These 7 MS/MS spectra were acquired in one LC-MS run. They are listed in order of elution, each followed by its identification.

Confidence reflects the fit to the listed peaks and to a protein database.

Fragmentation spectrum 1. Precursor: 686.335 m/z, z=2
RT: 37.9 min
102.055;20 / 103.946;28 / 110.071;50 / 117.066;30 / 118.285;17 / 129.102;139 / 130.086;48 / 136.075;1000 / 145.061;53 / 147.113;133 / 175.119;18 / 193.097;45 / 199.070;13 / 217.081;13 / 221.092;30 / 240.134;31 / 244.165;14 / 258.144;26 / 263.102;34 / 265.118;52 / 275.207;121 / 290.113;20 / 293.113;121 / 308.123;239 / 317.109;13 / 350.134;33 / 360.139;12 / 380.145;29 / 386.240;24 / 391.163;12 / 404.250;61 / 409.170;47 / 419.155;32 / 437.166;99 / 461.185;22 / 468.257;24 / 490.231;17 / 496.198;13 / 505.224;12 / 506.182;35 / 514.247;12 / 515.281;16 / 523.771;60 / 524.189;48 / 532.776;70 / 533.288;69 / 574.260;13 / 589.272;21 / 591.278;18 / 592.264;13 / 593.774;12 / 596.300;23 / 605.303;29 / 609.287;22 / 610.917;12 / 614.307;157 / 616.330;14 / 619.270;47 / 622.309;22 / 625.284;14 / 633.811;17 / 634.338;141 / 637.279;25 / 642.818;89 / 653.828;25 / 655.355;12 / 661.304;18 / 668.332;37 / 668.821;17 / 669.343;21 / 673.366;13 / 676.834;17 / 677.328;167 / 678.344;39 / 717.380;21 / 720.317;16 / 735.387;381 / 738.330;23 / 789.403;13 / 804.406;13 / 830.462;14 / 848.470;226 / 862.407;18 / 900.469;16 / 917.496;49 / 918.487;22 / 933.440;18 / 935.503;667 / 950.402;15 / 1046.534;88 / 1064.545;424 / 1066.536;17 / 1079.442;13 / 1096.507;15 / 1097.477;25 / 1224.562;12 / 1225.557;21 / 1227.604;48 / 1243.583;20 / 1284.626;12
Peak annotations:
- 136.075: Imm-Y
- 935.503: y(8)
- 1064.545: y(9)
- 735.387: y(6)
- 308.123: b(3)
- 848.470: y(7)
- 677.328: p-H2O²⁺
- 614.307: y(10)²⁺
- 634.338: y(5)
- 129.102: y(1)-H2O
- 147.113: y(1)
- 293.113: int YE
- 275.207: y(2)
- 437.166: b(4)
- 642.818: y(11)²⁺
- 1046.534: y(9)-H2O
- 532.776: y(9)²⁺
- 533.288: y(4)
- 404.250: y(3)
- 523.771: y(9)-H2O²⁺
- 145.061: b(2)
- 265.118: int YE-CO
- 917.496: y(8)-H2O
- 1227.604: y(10)
- 130.086: y(1)-NH3
- 409.170: a(4)
- 619.270: b(6)-H2O
- 193.097: int GY-CO
- 506.182: b(5)-H2O
- 350.134: int GYE
- 419.155: b(4)-H2O
- 240.134: int EK-H2O
- 117.066: a(2)
- 221.092: int GY
- 380.145: int YES
- 605.303: y(10)-H2O²⁺
- 258.144: int EK
- 637.279: b(6)
- 468.257: y(8)²⁺
- 386.240: y(3)-H2O
- 738.330: b(7)
- 609.287: a(6)
- 461.185: int TTEE
- 1225.557: b(11)
- 717.380: y(6)-H2O
- 290.113: b(3)-H2O
- 102.055: Imm-E
- 633.811: y(11)-H2O²⁺
- 720.317: b(7)-H2O
- 515.281: y(4)-H2O
- 950.402: b(9)-H2O
- 616.330: y(5)-H2O
- 830.462: y(7)-H2O
- 199.070: int ES-H2O
- 1079.442: b(10)-H2O
- 217.081: int ES
- 1284.626: y(11)
- 360.139: int TEE
Candidate: SGYESLTTEEKK - 0.99
Likely also present: RYQEAVDAYQK, charge 2, m/z 685.84; its peaks: b(7) 862.407, b(8) 933.440, b(9) 1096.507, b(10) 1224.562

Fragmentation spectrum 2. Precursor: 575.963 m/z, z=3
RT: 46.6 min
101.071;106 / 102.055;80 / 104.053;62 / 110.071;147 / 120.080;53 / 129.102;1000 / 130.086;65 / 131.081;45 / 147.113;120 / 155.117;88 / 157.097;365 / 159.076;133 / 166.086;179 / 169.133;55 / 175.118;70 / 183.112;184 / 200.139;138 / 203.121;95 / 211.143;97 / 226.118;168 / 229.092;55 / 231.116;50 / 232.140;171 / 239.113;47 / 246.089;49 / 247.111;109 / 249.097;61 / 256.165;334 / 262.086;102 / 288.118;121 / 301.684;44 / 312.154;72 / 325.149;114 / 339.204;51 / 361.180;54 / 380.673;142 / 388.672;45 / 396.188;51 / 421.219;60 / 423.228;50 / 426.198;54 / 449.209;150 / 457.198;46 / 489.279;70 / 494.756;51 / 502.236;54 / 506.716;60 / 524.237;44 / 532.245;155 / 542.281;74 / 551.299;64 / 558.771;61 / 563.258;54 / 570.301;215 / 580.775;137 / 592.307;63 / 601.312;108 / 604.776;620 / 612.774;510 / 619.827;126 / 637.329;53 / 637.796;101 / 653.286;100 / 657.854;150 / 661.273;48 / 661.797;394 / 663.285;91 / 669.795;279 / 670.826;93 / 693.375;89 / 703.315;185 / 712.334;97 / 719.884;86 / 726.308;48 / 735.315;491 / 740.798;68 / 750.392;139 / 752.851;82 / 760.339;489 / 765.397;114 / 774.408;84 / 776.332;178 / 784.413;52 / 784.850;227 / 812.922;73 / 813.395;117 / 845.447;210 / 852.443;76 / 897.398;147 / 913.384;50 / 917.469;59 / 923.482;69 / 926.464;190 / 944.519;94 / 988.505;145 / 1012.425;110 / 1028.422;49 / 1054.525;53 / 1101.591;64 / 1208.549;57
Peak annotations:
- 110.071: Imm-H
- 988.505: y(9)
- 159.076: b(2)
- 619.827: y(11)²⁺
- 288.118: b(3)
- 719.884: y(13)²⁺
- 102.055: Imm-E
- 542.281: y(15)³⁺
- 812.922: y(15)²⁺
- 175.118: y(1)
- 489.279: y(4)
- 1101.591: y(10)
- 551.299: y(10)²⁺
- 917.469: y(8)
- 361.180: y(3)
- 784.413: y(14)²⁺
- 494.756: y(9)²⁺
- 131.081: a(2)
- 301.684: y(5)²⁺
Candidate: TGEVTHIAADELKGER - 0.90
Likely also present: GVVM[Oxidation]NPVDHPMGGGEGR, charge 3, m/z 575.60; its peaks: b(2) 157.097, y(2) 232.140, b(3) 256.165, y(6) 532.245, y(7) 663.285, y(8) 760.339, y(9) 897.398, y(10) 1012.425, y(12) 1208.549

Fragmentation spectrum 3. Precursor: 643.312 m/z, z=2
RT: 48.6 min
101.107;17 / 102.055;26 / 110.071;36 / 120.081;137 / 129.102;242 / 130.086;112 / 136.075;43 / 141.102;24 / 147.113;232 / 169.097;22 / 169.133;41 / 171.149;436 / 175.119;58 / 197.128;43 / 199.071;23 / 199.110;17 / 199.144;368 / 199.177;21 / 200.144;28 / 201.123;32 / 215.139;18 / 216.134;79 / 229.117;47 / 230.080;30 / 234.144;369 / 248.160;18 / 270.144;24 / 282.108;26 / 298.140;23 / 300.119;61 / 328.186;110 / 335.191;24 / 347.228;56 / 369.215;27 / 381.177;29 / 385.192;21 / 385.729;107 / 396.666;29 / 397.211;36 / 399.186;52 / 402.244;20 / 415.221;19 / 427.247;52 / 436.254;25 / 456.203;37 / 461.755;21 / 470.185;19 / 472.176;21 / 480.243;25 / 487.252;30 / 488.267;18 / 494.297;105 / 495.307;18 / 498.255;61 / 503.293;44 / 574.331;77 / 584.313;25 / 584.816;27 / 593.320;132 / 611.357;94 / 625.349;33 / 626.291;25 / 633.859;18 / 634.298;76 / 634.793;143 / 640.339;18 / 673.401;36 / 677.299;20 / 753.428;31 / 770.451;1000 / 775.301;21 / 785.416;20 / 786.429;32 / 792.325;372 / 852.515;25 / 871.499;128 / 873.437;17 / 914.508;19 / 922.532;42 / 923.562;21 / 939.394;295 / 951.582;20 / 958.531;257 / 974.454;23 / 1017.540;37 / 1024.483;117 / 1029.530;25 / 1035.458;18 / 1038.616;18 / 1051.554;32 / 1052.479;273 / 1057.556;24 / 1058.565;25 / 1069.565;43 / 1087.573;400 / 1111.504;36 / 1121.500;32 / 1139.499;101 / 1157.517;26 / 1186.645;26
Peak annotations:
- 792.325: b(6)
- 234.144: y(2)
- 939.394: b(7)
- 1052.479: b(8)
- 129.102: y(1)-H2O
- 147.113: y(1)
- 634.793: p-NH3²⁺
- 120.081: Imm-F
- 1024.483: a(8)
- 130.086: y(1)-NH3
- 494.297: y(4)
- 1139.499: b(9)
- 216.134: y(2)-H2O
- 347.228: y(3)
- 136.075: Imm-Y
- 1121.500: b(9)-H2O
- 396.666: b(6)²⁺
- 102.055: Imm-E
- 775.301: b(6)-NH3
- 385.192: b(3)
- 677.299: b(5)
- 1035.458: b(8)-NH3
- 101.107: Imm-K
Candidate: NNREYDFLSK - 0.99
Likely also present: VVESTPVATAGVR, charge 2, m/z 643.35; its peaks: y(1) 175.119, b(2) 199.144, b(3) 328.186, y(4) 402.244, b(4) 415.221, y(5) 503.293, y(6) 574.331, y(7) 673.401, y(8) 770.451, y(9) 871.499, y(10) 958.531, y(11) 1087.573, y(12) 1186.645

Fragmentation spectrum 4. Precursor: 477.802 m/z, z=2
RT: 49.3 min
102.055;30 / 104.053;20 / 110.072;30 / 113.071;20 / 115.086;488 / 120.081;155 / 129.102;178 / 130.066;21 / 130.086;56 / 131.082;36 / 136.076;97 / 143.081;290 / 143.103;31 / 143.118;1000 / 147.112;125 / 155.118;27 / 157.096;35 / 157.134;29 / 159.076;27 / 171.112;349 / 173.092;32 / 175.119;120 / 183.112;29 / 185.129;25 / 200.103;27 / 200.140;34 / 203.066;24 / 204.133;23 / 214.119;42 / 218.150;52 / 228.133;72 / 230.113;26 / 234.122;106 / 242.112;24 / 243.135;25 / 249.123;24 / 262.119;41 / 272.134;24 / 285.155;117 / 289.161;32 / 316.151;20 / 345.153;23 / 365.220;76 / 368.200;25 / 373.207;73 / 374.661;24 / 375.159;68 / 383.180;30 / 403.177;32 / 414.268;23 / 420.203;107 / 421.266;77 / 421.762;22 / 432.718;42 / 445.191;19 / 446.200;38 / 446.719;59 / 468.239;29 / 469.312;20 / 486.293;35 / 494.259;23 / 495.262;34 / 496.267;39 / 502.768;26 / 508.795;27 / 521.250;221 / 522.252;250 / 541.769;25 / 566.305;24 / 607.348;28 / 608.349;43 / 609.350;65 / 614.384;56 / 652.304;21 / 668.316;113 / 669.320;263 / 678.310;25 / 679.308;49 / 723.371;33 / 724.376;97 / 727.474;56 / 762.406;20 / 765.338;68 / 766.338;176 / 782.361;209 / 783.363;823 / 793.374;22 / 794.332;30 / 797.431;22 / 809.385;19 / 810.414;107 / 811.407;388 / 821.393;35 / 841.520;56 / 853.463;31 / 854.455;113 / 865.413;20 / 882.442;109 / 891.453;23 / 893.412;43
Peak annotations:
- 129.102: y(1)-H2O
- 147.112: y(1)
- 421.266: y(7)²⁺
- 373.207: y(3)
- 228.133: b(2)
- 841.520: y(7)
- 727.474: y(6)
- 614.384: y(5)
- 130.086: y(1)-NH3
- 486.293: y(4)
- 200.140: a(2)
- 102.055: Imm-E
- 469.312: b(4)
Candidate: INLKLPEK - 0.90

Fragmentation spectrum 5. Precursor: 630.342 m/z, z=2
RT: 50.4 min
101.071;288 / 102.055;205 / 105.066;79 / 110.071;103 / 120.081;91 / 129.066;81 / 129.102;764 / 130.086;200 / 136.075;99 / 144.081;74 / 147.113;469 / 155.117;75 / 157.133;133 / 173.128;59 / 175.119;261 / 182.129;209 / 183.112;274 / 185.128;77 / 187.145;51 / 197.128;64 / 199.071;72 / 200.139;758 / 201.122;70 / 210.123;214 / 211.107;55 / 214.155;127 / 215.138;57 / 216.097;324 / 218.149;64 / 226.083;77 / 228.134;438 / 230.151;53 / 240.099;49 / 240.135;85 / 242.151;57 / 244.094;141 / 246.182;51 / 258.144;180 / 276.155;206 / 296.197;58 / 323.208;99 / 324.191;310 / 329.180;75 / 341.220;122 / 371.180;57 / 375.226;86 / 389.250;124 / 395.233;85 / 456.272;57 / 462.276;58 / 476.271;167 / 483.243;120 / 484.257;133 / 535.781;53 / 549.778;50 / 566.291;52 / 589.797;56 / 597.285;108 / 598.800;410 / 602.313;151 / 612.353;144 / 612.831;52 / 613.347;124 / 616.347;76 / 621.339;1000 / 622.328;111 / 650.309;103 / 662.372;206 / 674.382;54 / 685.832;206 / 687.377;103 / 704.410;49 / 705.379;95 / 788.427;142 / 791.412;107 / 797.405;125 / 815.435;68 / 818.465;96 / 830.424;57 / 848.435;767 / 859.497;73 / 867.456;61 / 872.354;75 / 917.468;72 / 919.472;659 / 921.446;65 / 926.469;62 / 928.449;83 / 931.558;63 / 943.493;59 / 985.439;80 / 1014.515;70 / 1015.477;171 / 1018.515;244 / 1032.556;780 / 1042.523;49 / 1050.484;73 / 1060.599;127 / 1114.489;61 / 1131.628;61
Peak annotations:
- 621.339: p-H2O²⁺
- 1032.556: y(10)
- 848.435: y(8)
- 129.102: y(1)-H2O
- 200.139: a(2)
- 919.472: y(9)
- 147.113: y(1)
- 228.134: b(2)
- 324.191: b(3)-NH3
- 101.071: a(1)
- 183.112: int VT-H2O
- 210.123: b(2)-H2O
- 276.155: y(2)
- 662.372: y(6)
- 102.055: Imm-E
- 130.086: y(1)-NH3
- 258.144: y(2)-H2O
- 476.271: y(4)
- 157.133: int LA-CO
- 341.220: b(3)
- 791.412: y(7)
- 323.208: b(3)-H2O
- 375.226: y(3)
- 395.233: b(4)-NH3
- 129.066: int AG
- 185.128: int LA
- 201.122: int VT
- 1131.628: y(11)
- 867.456: b(9)-H2O
- 173.128: int VT-CO
- 242.151: int LAG
- 830.424: y(8)-H2O
- 211.107: b(2)-NH3
Candidate: QVLAGESVTVEK - 0.99

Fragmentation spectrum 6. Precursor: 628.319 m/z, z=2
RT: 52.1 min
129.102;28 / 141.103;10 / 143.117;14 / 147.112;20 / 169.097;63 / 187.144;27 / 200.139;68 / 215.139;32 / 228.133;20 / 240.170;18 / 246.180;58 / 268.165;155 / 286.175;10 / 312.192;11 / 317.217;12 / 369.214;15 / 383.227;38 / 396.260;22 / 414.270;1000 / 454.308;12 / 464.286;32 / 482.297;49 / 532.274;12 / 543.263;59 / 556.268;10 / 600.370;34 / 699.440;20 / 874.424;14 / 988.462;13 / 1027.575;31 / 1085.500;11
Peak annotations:
- 268.165: b(3)
- 543.263: y(9)²⁺
- 240.170: a(3)
- 143.117: a(2)
- 874.424: y(7)
- 988.462: y(8)
- 532.274: y(4)
Candidate: GLPNNDIVEER - 0.90
Likely also present: NIDNVVPDKLK, charge 2, m/z 627.86; its peaks: y(1) 147.112, b(2) 228.133, b(5) 556.268, y(5) 600.370, y(6) 699.440, y(9) 1027.575

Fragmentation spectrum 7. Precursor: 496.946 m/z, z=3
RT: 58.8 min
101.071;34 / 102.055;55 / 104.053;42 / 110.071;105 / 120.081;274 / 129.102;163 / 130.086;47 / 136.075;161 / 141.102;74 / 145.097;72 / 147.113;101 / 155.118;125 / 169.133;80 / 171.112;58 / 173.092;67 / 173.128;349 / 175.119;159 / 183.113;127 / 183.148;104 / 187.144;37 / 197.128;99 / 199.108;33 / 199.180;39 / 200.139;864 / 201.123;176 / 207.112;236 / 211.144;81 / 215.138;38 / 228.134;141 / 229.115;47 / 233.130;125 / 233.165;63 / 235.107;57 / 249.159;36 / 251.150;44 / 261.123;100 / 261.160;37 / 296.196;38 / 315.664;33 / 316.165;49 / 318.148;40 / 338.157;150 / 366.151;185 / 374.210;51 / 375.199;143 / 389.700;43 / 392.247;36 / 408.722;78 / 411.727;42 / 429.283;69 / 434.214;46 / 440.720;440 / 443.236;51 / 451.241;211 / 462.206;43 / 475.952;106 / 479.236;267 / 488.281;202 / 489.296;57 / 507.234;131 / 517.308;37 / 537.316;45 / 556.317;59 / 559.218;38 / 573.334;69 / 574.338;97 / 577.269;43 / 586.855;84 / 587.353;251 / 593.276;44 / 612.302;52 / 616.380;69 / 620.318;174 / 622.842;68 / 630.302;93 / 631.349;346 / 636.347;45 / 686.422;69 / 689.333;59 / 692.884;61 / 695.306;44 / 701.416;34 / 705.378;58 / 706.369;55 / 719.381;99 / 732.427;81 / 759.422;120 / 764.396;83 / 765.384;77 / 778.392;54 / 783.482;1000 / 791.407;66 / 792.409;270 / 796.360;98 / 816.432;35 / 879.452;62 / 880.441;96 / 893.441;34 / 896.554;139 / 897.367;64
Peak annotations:
- 783.482: y(7)
- 200.139: a(2)
- 631.349: y(12)²⁺
- 587.353: y(5)
- 488.281: y(4)
- 366.151: int GGNH
- 175.119: y(1)
- 375.199: y(3)
- 228.134: b(2)
- 896.554: y(8)
- 110.071: Imm-H
- 574.338: y(10)²⁺
- 686.422: y(6)
- 622.842: y(12)-NH3²⁺
- 689.333: b(7)-NH3
- 102.055: Imm-E
- 706.369: b(7)
- 443.236: b(9)-NH3²⁺
- 593.276: b(6)
- 296.196: int PVV
- 517.308: y(9)²⁺
- 392.247: y(7)²⁺
Candidate: NIGGNHLPVVIAER - 0.99

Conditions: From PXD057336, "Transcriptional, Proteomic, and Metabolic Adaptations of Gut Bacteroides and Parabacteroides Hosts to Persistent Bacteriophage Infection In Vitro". Proteins were proteolysed with trypsin. For these measurements the instrument was Orbitrap Exploris 480 and fragmentation was done by HCD.